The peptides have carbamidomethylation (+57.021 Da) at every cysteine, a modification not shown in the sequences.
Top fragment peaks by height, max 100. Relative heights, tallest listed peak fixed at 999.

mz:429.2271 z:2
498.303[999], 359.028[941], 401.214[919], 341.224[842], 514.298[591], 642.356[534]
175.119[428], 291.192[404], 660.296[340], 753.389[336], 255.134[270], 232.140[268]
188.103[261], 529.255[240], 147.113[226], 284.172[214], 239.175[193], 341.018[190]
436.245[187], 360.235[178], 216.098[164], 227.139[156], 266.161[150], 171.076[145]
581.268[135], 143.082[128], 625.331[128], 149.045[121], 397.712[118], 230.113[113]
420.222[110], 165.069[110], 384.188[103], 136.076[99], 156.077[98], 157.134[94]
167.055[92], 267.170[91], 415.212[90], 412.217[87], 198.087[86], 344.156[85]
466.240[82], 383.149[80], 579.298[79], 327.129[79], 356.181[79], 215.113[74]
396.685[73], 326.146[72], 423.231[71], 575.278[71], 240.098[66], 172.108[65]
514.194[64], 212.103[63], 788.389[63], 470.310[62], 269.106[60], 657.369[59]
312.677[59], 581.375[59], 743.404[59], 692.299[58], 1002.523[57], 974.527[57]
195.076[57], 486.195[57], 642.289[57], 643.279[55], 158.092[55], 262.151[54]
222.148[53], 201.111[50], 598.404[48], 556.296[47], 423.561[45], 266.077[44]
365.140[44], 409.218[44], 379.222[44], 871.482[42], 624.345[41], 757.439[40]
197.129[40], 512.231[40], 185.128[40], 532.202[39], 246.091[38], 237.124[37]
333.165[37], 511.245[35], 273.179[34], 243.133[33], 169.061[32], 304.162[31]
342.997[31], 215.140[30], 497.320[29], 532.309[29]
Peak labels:
401.21 → y3
514.30 → y4
642.36 → y5
175.12 → y1
188.10 → a2
216.10 → b2
625.33 → y5-NH3
420.22 → precursor-H2O^2
384.19 → y3-NH3
198.09 → b2-H2O
344.16 → b3
327.13 → b3-NH3
326.15 → b3-H2O
312.68 → y5-H2O^2
743.40 → y6
158.09 → y1-NH3
624.35 → y5-H2O
304.16 → y2
Matches:
1. NTQLPER (very high, 99%)
Elemental formula: C35H60N12O13 | Error: -0.7 ppm | Bonds covered: 6 of 6 | Species: Homo sapiens | Precursor neutral mass: 856.440 Da | Order not fixed by the main ion series: none

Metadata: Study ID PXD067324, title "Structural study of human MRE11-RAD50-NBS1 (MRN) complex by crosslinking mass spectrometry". Organism(s): Homo sapiens. Recorded for this sample: material: purified recombinant MRN complex with ATM and DNA; strain: Expi293F (expression host); treatment: BS3 crosslinking with 80 bp dsDNA, ATP and ATM; extract: in-gel trypsin digest. Proteolysis was carried out with trypsin. The instrument used was Orbitrap Exploris 480. Where isotope peaks gave a fragment's charge, it was converted to its singly charged m/z.